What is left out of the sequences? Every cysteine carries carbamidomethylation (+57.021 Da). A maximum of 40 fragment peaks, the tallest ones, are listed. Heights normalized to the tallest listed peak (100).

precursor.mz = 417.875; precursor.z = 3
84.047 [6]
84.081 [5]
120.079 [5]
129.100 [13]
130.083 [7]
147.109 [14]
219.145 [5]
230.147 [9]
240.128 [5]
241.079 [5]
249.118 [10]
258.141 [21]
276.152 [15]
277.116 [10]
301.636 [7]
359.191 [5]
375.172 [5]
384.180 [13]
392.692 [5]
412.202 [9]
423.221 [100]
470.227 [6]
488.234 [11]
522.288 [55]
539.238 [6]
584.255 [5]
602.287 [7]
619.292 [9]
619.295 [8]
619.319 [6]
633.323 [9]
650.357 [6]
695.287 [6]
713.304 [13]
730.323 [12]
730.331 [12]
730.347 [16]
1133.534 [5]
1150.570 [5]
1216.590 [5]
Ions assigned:
ion	m/z
K-NH3 immonium	84.081
F immonium	120.079
y1-H2O	129.100
y1-NH3	130.083
y1	147.109
b2	230.147
y2-H2O	258.141
y2	276.152
internal FE	277.116
b5++	301.636
b3	359.191
parent-NH3+++	412.202
y3	423.221
b4-H2O	470.227
b4	488.234
y4	522.288
b5-H2O	584.255
b5	602.287
y5-NH3	633.323
y5	650.357
b6-NH3	713.304
b6	730.331
y9-NH3	1133.534
y9	1150.570
Suggested sequence: TKEENQVFEK (prob. 0.99)
Formula: C54H86N14O20
Matched intensity: 74%
Bonds covered: 9 of 9
Source protein: Phosphoenolpyruvate synthase (ppsA, Q9ZMV4)
Position in protein: 346-355

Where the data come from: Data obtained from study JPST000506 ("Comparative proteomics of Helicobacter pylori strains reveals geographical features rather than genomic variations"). Experimental condition: organism: Helicobacter pylori. Protease: trypsin.